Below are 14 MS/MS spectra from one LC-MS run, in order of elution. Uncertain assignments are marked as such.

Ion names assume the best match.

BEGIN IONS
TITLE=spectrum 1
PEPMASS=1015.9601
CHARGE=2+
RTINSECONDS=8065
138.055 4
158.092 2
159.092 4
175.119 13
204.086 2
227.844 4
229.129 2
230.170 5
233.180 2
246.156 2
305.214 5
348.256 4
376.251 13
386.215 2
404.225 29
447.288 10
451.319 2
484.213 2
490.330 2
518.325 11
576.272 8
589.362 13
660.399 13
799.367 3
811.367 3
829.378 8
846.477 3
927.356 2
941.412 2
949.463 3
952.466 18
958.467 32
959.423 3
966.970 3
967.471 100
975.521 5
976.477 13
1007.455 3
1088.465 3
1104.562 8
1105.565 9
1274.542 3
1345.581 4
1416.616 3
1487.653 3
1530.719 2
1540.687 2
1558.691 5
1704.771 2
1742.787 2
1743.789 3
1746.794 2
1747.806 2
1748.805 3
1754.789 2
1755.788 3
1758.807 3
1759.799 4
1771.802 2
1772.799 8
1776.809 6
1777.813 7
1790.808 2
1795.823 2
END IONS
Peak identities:
404.225	y4
376.251	b1
589.362	b4
660.399	b5
175.119	y1
518.325	b3
447.288	b2
1105.565	b8 13C
829.378	y9-H3PO4
1104.562	b8
576.272	y6
305.214	cleaved tag
975.521	b7
159.092	imm W
348.256	a1
846.477	b6
966.970	precursor-H3PO4 2+
246.156	y2
158.092	y1-NH3
927.356	y9
386.215	y4-H2O
229.129	y2-NH3
490.330	a3
Best hit: (tmtpro)-AAAAAWEEPS(ph)SGN(deam)GTAR
Est. probability: 0.90
Order taken from the database: P9-S11, G12-N13, G14-T15

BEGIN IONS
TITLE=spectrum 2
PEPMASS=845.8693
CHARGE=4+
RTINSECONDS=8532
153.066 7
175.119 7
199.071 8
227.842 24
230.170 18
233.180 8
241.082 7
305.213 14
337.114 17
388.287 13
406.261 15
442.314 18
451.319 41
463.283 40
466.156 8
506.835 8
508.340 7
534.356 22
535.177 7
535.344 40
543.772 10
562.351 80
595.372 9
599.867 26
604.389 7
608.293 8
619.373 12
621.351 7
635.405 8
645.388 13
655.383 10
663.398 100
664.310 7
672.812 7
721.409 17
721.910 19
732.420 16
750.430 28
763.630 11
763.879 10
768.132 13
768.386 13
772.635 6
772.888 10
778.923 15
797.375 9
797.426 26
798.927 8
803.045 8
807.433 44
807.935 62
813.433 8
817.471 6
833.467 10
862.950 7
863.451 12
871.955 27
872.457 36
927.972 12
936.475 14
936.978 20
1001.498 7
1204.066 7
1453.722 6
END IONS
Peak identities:
663.398	b4
562.351	b3
807.935	y9 2+ 13C
807.433	y9 2+
451.319	y1
463.283	b2
535.344	y4 2+
872.457	y10 2+ 13C
750.430	b5
871.955	y10 2+
599.867	y5 2+
534.356	a3
936.978	y11 2+ 13C
721.910	y7 2+ 13C
442.314	y2 2+
721.409	y7 2+
732.420	b5-H2O
778.923	y8 2+
406.261	b1
305.213	cleaved tag
936.475	y11 2+
645.388	b4-H2O
619.373	internal GEK(tmtpro)
863.451	y10-H2O 2+ 13C
655.383	y6-NH3 2+
833.467	b6-H3PO4
506.835	y3 2+
798.927	y9-NH3 2+
635.405	a4
862.950	y10-H2O 2+
Best hit: (tmtpro)-TGVTST(ph)S(ph)DS(ph)EEEGDDQEGEK(tmtpro)K(tmtpro)
Est. probability: 0.85
Not ruled out: (tmtpro)-TGVTS(ph)TS(ph)DS(ph)EEEGDDQEGEK(tmtpro)K(tmtpro), probability 0.05
Positional isomers that this scan does not fully resolve.
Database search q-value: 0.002
Order taken from the database: T6-E10, D15-Q16

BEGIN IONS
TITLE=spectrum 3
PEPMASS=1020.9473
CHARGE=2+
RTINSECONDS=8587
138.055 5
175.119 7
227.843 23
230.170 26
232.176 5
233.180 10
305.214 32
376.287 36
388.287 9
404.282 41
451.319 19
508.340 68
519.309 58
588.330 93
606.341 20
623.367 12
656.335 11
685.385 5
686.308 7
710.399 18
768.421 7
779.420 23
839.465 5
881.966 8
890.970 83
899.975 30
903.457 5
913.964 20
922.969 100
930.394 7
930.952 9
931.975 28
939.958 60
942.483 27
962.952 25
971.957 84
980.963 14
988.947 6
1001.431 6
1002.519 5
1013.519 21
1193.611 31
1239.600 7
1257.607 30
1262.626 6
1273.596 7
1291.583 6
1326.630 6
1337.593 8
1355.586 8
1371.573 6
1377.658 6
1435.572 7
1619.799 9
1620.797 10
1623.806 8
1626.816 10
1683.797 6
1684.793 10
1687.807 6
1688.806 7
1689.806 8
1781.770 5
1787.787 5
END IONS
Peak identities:
588.330	b3-H3PO4
971.957	precursor-H3PO4 2+
508.340	y2
519.309	b2
404.282	b1
376.287	a1
305.214	cleaved tag
1257.607	y9-H3PO4
942.483	y6-H3PO4
779.420	y5-H3PO4
1013.519	y7-H3PO4
606.341	y3-NH3
451.319	y1
710.399	y4
623.367	y3
1355.586	y9
1435.572	b10-H3PO4
930.394	b5
686.308	b3
1291.583	y9-CH4SO
988.947	precursor-CH4SO 2+
1001.431	b6
903.457	b6-H3PO4
685.385	b4-H3PO4
Best hit: (tmtpro)-VDS(ph)PM(ox)AYS(ph)SN(deam)GK(tmtpro)
Est. probability: 0.80
Not ruled out: something unlisted, probability 0.20

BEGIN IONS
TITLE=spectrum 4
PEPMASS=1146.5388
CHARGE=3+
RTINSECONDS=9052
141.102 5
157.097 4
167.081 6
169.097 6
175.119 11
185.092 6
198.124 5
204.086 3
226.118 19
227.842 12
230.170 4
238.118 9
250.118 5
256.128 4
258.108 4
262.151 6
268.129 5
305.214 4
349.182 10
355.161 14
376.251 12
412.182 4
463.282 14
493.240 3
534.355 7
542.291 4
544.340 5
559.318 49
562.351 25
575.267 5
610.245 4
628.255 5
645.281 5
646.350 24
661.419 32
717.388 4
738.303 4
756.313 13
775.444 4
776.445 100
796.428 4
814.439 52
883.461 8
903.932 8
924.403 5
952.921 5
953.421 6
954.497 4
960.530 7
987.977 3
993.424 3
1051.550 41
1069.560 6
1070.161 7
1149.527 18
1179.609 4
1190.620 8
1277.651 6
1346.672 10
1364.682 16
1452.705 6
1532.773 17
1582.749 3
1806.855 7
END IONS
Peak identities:
776.445	b5
814.439	y8
559.318	y5
1051.550	y11-H3PO4
661.419	b4
562.351	b3
646.350	y6
226.118	internal PQ
1149.527	y11
1532.773	b13
1364.682	b11
355.161	internal PQE
463.282	b2
376.251	b1
175.119	y1
349.182	y3
1346.672	b11-H2O
238.118	internal SPA-H2O
1190.620	b9
903.932	y18-H3PO4 2+
883.461	y9-H3PO4
534.355	a3
960.530	b7
1806.855	y18-H3PO4
185.092	internal PS
262.151	y2
1452.705	y15-H3PO4
953.421	y18 2+ 13C
1277.651	b10
169.097	internal PA
167.081	internal PS-H2O
141.102	internal PA-CO
198.124	internal PQ-CO
628.255	internal PQEGSE
952.921	y18 2+
575.267	y11 2+
544.340	b3-H2O
954.497	y10-H3PO4
305.214	cleaved tag
542.291	y5-NH3
1179.609	y12-H3PO4
256.128	internal SPA
157.097	internal PS-CO
258.108	internal QE
717.388	y7
796.428	y8-H2O
412.182	internal PQEG
987.977	y20-H3PO4 2+
Best hit: (tmtpro)-ASVVDPSTESSPAPQEGSEQPAS(ph)PASPLSSR at M+1
Est. probability: 0.99
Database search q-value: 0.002
Order taken from the database: P6-S7, T8-E9, P12-A13, P14-Q20, P21-S23, P27-L28

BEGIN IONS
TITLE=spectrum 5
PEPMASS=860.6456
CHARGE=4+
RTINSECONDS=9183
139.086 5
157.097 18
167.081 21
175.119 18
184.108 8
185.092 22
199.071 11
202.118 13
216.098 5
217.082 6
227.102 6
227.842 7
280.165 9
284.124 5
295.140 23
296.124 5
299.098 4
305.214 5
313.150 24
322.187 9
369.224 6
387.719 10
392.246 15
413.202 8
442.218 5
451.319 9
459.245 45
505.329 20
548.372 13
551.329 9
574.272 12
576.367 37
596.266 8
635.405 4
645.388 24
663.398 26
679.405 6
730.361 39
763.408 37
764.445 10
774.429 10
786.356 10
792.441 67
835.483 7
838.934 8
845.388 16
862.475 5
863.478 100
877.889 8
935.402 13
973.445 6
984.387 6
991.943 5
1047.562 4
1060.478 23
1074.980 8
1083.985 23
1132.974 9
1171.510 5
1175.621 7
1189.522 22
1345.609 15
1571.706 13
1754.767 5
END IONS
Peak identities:
863.478	b6
792.441	b5
459.245	y3
730.361	y6
576.367	b3
663.398	b4
645.388	b4-H2O
313.150	internal PSQ
295.140	internal PSQ-H2O
1060.478	y9
1083.985	y21-H3PO4 2+
1189.522	y10
185.092	internal PS
167.081	internal PS-H2O
505.329	b2
157.097	internal GV
175.119	y1
845.388	y7
1345.609	y12
392.246	b1
1571.706	y14
548.372	a3
935.402	y18-H3PO4 2+
574.272	y4
199.071	internal SE-H2O
764.445	a5
786.356	y14 2+
774.429	b5-H2O
1132.974	y21 2+
322.187	y2
877.889	y17-H3PO4 2+
413.202	internal PSLN(deam)
835.483	a6
1175.621	b9
217.082	internal SE
984.387	y18 2+
227.102	internal PE
973.445	y8
991.943	y19-H3PO4 2+
305.214	cleaved tag
1171.510	y10-H2O
284.124	internal PEG
1754.767	y17-H3PO4
442.218	y3-NH3
216.098	internal SQ
1047.562	b8
635.405	a4
Best hit: (tmtpro)-SLASEAPSQPSLN(deam)GGS(ph)PEGVESQDGVDHFR
Est. probability: 0.90
Order taken from the database: P7-S8, P10-L12, N13-S16, P17-E18, G19-V20, G25-V26

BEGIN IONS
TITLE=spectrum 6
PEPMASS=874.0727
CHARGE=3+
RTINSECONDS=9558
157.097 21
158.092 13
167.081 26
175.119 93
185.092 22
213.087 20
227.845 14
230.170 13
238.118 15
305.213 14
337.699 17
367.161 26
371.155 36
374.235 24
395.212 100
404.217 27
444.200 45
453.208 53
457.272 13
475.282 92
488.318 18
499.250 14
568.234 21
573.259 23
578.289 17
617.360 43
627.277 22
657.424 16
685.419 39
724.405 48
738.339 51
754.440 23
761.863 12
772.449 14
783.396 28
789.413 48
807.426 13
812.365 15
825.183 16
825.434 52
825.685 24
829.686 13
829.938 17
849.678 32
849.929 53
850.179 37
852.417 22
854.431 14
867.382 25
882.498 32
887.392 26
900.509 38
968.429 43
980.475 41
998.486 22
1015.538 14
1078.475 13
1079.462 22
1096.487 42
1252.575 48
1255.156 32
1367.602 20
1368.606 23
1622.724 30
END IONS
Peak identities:
175.119	y1
475.282	b2-H3PO4
453.208	y3
738.339	y6
1252.575	y11
968.429	y8
1096.487	y9
980.475	b6-H2O
685.419	b4-H3PO4
900.509	b6-H3PO4
371.155	internal PSAN(deam)
1622.724	y15
783.396	b4
167.081	internal PS-H2O
867.382	y7
573.259	b2
1368.606	y12 13C
852.417	b5-H2O
998.486	b6
185.092	internal PS
1079.462	y9-NH3
568.234	y4
157.097	internal GV
1367.602	y12
772.449	b5-H3PO4
305.213	cleaved tag
1078.475	y9-H2O
158.092	y1-NH3
Best hit: (tmtpro)-S(ph)TPLSQPSAN(deam)GVQTEGLDYDR
Est. probability: 0.90
Order taken from the database: S1-T2, P3-L4, S5-Q6, P7-A9, G11-V12, G16-L17, Y19-D20

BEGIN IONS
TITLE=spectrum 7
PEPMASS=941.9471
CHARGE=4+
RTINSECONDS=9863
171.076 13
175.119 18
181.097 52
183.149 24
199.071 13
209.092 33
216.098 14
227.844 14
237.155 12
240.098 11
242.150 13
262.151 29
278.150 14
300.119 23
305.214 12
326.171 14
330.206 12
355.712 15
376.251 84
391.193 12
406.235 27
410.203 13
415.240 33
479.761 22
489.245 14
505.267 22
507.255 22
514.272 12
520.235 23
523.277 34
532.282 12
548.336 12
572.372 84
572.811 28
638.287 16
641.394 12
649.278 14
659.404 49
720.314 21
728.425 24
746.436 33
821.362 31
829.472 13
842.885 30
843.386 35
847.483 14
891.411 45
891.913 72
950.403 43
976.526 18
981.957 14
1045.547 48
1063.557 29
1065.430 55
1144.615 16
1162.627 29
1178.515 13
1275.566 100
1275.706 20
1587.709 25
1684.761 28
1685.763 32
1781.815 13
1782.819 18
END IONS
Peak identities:
1275.566	y11
376.251	b1
572.372	b3
891.913	y16 2+ 13C
1065.430	y9
659.404	b4
1045.547	b8-H2O
891.411	y16 2+
950.403	y8
843.386	y15 2+ 13C
746.436	b5
1685.763	y15 13C
821.362	y7
842.885	y15 2+
1063.557	b8
1162.627	b9
262.151	y2
1684.761	y15
1587.709	y14
728.425	b5-H2O
520.235	y4
507.255	internal PPPSQ
720.314	y6
1275.706	b10
175.119	y1
976.526	b7
1782.819	y16 13C
1144.615	b9-H2O
638.287	y11 2+
216.098	internal QS
326.171	internal PLN(deam)
847.483	b6
649.278	y5
829.472	b6-H2O
242.150	internal IQ
410.203	internal PPSQ
1178.515	y10
1781.815	y16
305.214	cleaved tag
391.193	y3
641.394	b4-H2O
Best hit: (tmtpro)-APVSSTESVIQSNTPT(ph)PPPSQPLN(deam)ETAEEESR
Est. probability: 0.90
Order taken from the database: P2-V3, Q11-T16, P19-Q21

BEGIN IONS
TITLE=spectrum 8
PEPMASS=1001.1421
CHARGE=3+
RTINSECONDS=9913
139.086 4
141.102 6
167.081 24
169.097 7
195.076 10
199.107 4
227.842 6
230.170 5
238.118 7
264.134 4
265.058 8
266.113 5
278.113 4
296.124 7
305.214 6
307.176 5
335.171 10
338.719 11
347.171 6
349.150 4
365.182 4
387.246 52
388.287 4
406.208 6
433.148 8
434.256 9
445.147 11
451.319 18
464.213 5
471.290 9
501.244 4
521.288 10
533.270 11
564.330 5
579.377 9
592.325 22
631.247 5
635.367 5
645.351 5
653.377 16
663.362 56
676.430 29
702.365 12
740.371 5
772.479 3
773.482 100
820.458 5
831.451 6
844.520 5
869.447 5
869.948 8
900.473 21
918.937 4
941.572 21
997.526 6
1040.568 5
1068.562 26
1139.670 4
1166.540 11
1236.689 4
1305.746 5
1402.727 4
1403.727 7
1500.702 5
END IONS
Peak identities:
773.482	y4
663.362	b4
387.246	y4 2+
676.430	y3
1068.562	b9-H3PO4
592.325	b3
941.572	y6
900.473	b7-H3PO4
451.319	y1
653.377	y10-H3PO4 2+
702.365	y10 2+
338.719	y3 2+
1166.540	b9
521.288	b2
471.290	y6 2+
579.377	y2
434.256	b1
869.948	y14-H3PO4 2+ 13C
265.058	internal S(ph)P
433.148	internal PAS(ph)P
1403.727	y10
169.097	internal AP
831.451	b6
997.526	b8-H3PO4
305.214	cleaved tag
141.102	internal AP-CO
635.367	a4
1305.746	y10-H3PO4
631.247	internal PAPS(ph)PT
564.330	a3
844.520	y5
869.447	y14-H3PO4 2+
1500.702	b13-H3PO4
645.351	b4-H2O
1139.670	y8
199.107	internal PT
Best hit: (tmtpro)-ESAAPAS(ph)PAPS(ph)PAPS(ph)PTPAPPQK(tmtpro)
Est. probability: 0.95
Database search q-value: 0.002
Order taken from the database: P5-A6, S7-A9, P10-A13, P14-S15, P16-T17

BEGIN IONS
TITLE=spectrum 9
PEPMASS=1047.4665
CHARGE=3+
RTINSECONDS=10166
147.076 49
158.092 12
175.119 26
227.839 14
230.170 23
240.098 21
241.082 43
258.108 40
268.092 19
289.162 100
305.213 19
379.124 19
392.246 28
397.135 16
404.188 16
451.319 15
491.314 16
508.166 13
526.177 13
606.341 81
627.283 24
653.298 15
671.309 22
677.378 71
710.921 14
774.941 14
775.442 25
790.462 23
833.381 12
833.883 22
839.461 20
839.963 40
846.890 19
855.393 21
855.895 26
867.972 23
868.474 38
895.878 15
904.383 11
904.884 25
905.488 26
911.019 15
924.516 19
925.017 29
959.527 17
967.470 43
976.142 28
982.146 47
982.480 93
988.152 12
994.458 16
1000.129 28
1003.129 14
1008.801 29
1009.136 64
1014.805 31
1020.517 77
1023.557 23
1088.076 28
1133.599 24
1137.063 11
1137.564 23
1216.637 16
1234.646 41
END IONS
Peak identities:
289.162	y3
606.341	b3
1020.517	b7
677.378	b4
1234.646	b9
392.246	b1
175.119	y1
905.488	b6
904.884	y18-H3PO4 2+ 13C
1133.599	b8
790.462	b5
671.309	y7-H2O
305.213	cleaved tag
491.314	b2
1216.637	b9-H2O
404.188	y4
158.092	y1-NH3
904.383	y18-H3PO4 2+
Best hit: (tmtpro)-SVDALDDLTPPS(ph)T(ph)AESGSRSPTSN(deam)GGR at M+1
Est. probability: 0.90
Order taken from the database: P10-S23

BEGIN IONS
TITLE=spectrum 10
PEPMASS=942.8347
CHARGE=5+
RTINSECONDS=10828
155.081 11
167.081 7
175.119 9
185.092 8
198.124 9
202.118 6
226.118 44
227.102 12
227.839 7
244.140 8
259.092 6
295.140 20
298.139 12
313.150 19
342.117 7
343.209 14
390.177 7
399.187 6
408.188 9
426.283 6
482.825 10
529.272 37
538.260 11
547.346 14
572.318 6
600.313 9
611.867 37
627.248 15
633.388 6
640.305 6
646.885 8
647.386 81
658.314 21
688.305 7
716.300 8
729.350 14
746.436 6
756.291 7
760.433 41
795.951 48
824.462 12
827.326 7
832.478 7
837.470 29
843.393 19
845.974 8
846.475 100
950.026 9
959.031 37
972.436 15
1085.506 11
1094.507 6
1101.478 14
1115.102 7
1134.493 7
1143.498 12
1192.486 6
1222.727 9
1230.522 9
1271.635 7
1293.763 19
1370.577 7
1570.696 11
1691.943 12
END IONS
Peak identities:
846.475	b10 2+
647.386	b6 2+
795.951	b9 2+
226.118	internal PQ
760.433	b8 2+
611.867	b5 2+
529.272	y5-H3PO4
959.031	b12 2+
837.470	b10-H2O 2+
658.314	y6-H3PO4
295.140	internal QPS-H2O
1293.763	b6
843.393	y8-H3PO4
313.150	internal QPS
972.436	y9-H3PO4
627.248	y5
343.209	y3-H3PO4
729.350	y7-H3PO4
547.346	b4 2+
1101.478	y10-H3PO4
227.102	internal PE
1691.943	b10
298.139	internal EAP
538.260	internal PQPSQ
155.081	internal PG
482.825	b3 2+
1222.727	b5
950.026	b12-H2O 2+
1230.522	y11-H3PO4
198.124	internal PQ-CO
175.119	y1
244.140	y2-H3PO4
185.092	internal PS
1115.102	b15 2+
167.081	internal PS-H2O
342.117	y2
756.291	y6
827.326	y7
426.283	b2 2+
1192.486	y22-H3PO4 2+
399.187	internal PEAT
259.092	internal EE
Best hit: (tmtpro)-NK(tmtpro)IEEAPEATPQPSQPGPSS(ph)PISLS(ph)AEEENAEGEVS(ph)R
Est. probability: 0.25
Not ruled out: (tmtpro)-NK(tmtpro)IEEAPEATPQPSQPGPSS(ph)PIS(ph)LSAEEENAEGEVS(ph)R, probability 0.25; (tmtpro)-NK(tmtpro)IEEAPEATPQPSQPGPS(ph)S(ph)PISLSAEEENAEGEVS(ph)R, probability 0.20; (tmtpro)-NK(tmtpro)IEEAPEATPQPSQPGPSSPIS(ph)LS(ph)AEEENAEGEVS(ph)R, probability 0.05; something unlisted, probability 0.25
Positional isomers that this scan does not fully resolve.

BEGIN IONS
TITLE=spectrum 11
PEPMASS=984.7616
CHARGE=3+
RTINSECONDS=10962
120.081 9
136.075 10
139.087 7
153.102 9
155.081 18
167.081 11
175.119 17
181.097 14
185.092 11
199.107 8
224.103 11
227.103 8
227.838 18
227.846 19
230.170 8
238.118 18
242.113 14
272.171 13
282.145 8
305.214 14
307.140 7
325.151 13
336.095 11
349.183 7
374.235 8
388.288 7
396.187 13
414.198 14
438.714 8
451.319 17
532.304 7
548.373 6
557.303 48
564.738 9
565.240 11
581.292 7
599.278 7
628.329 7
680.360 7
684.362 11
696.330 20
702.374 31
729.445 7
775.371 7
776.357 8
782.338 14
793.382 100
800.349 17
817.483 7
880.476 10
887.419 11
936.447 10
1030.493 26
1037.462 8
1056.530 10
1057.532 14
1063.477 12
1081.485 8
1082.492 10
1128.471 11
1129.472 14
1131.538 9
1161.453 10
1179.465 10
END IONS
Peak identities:
793.382	y7
1030.493	y10-H3PO4
696.330	y6
175.119	y1
800.349	b5-H3PO4
414.198	internal PGSTA
242.113	internal PGS
1129.472	y10 13C
305.214	cleaved tag
224.103	internal PGS-H2O
336.095	internal PGT(ph)
1128.471	y10
565.240	y10 2+ 13C
1179.465	b8-H2O
136.075	imm Y
1131.538	y11-H3PO4
564.738	y10 2+
438.714	y8-H3PO4 2+
282.145	internal PPS
776.357	y7-NH3
775.371	y7-H2O
532.304	b3-H3PO4
599.278	y5
349.183	y3
Best hit: (tmtpro)-S(ph)GTST(ph)PTTPGSTAITPGT(ph)PPSYSSR
Est. probability: 0.40
Not ruled out: (tmtpro)-S(ph)GTS(ph)TPTTPGSTAITPGT(ph)PPSYSSR, probability 0.15; (tmtpro)-SGTS(ph)T(ph)PTTPGSTAITPGT(ph)PPSYSSR, probability 0.15; (tmtpro)-SGT(ph)S(ph)TPTTPGSTAITPGT(ph)PPSYSSR, probability 0.05; something unlisted, probability 0.25
Positional isomers that this scan does not fully resolve.

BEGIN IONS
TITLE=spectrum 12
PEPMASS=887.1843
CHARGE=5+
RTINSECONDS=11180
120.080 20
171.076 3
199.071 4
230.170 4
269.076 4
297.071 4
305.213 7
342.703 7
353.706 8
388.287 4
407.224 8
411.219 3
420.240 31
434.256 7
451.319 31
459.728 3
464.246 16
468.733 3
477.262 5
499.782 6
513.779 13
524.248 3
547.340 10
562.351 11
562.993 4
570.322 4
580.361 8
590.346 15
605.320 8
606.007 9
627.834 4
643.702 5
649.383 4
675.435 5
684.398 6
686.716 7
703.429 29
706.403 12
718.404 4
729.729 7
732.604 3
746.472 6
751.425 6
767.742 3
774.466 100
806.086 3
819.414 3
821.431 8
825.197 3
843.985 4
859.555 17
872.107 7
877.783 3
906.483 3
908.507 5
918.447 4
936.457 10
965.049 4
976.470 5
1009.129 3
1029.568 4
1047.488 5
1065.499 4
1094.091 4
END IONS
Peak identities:
451.319	y1
120.080	imm F
464.246	b5 2+
513.779	b6 2+
706.403	y4-H3PO4
562.351	y2-H2O
547.340	b2
936.457	y6-H3PO4
606.007	b10 3+
821.431	y5-H3PO4
353.706	y4-H3PO4 2+
407.224	b4 2+
580.361	y2
305.213	cleaved tag
686.716	b12 3+
342.703	b3 2+
434.256	b1
729.729	b13 3+
684.398	b3
643.702	b11 3+
908.507	b10 2+
675.435	internal K(tmtpro)EL
562.993	b9 3+
1029.568	b12 2+
965.049	b11 2+
627.834	b8 2+
843.985	b9 2+
1065.499	y7-H3PO4
570.322	b7 2+
649.383	y3-H3PO4
1094.091	b13 2+
411.219	y5-H3PO4 2+
767.742	b14 3+
468.733	y6-H3PO4 2+
806.086	b15 3+
Best hit: (tmtpro)-ELHENVLDK(tmtpro)ELEENDS(ph)ENS(ph)EFEDDGS(ph)EK(tmtpro)
Est. probability: 0.90
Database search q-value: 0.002
Order taken from the database: S16-S26

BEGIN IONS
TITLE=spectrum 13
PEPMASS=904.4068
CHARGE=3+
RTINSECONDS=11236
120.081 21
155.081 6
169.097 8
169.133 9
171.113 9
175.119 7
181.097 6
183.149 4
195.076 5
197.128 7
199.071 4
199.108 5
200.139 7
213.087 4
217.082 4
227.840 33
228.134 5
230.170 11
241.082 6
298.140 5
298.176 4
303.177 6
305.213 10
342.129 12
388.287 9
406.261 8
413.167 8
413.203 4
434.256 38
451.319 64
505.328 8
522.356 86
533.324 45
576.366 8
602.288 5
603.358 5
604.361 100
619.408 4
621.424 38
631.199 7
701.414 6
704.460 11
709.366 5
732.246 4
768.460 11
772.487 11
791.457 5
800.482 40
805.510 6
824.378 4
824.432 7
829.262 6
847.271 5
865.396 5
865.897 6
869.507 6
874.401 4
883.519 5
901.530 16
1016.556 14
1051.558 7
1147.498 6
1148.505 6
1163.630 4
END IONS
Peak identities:
604.361	b3
522.356	y2
451.319	y1
533.324	b2
800.482	b5
621.424	y3
434.256	b1
120.081	imm F
901.530	b6
1016.556	b7
768.460	y4
772.487	a5
704.460	y4-CH4SO
305.213	cleaved tag
171.113	internal VA
169.133	internal PV-CO
505.328	a2
406.261	a1
576.366	a3
169.097	internal AP
197.128	internal PV
869.507	y5
805.510	y5-CH4SO
701.414	b4
883.519	b6-H2O
413.203	internal PVTN(deam)
217.082	internal TN(deam)
1163.630	b8
199.071	internal TN(deam)-H2O
298.176	internal PVT
Best hit: (tmtpro)-EVAPVTN(deam)FS(ph)DS(ph)DDTM(ox)VAK(tmtpro)
Est. probability: 0.90
Order taken from the database: S9-D13

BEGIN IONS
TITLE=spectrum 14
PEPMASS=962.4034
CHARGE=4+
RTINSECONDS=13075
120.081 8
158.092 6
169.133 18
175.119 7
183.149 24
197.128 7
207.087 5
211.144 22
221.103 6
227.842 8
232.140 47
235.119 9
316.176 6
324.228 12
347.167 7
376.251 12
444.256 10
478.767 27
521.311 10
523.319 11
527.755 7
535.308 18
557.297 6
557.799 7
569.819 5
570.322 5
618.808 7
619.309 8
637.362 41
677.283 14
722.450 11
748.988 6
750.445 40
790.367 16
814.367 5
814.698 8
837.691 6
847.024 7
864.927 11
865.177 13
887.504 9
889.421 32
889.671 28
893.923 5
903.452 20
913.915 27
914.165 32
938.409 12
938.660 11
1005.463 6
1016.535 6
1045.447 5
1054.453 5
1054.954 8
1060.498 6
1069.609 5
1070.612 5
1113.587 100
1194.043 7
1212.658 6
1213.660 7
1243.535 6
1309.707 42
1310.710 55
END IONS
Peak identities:
1113.587	y10
1310.710	y12 13C
232.140	y2
1309.707	y12
637.362	b3
750.445	b4
478.767	b6-H3PO4 2+
183.149	internal PI-CO
211.144	internal PI
903.452	y8
169.133	internal PV-CO
535.308	b7-H3PO4 2+
790.367	y7
677.283	y6
376.251	b1
324.228	internal PII
722.450	a4
523.319	b2
444.256	b5 2+
235.119	internal HP
887.504	b5
120.081	imm F
619.309	b8-H3PO4 2+ 13C
527.755	b6 2+
175.119	y1
347.167	y3
197.128	internal PV
618.808	b8-H3PO4 2+
557.799	y10 2+ 13C
1213.660	y11 13C
158.092	y1-NH3
557.297	y10 2+
1212.658	y11
1016.535	y9
1070.612	b7-H3PO4 13C
1069.609	b7-H3PO4
Best hit: (tmtpro)-AFNLHS(ph)LS(ph)S(ph)ES(ph)EDETEHPVPIILSNEDGR
Est. probability: 0.40
Not ruled out: (tmtpro)-AFNLHS(ph)LS(ph)SES(ph)EDET(ph)EHPVPIILSNEDGR, probability 0.30; (tmtpro)-AFNLHS(ph)LS(ph)S(ph)ESEDET(ph)EHPVPIILSNEDGR, probability 0.20; (tmtpro)-AFNLHS(ph)LSS(ph)ES(ph)EDET(ph)EHPVPIILSNEDGR, probability 0.05
Positional isomers that this scan does not fully resolve.

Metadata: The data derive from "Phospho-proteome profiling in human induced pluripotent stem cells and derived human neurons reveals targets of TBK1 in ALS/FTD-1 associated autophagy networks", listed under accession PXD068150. Source organism: Homo sapiens. The sample: method: TMTpro 18-plex, Orbitrap HCD MS2. Proteins were cut into peptides with trypsin. Fragmentation was carried out by HCD.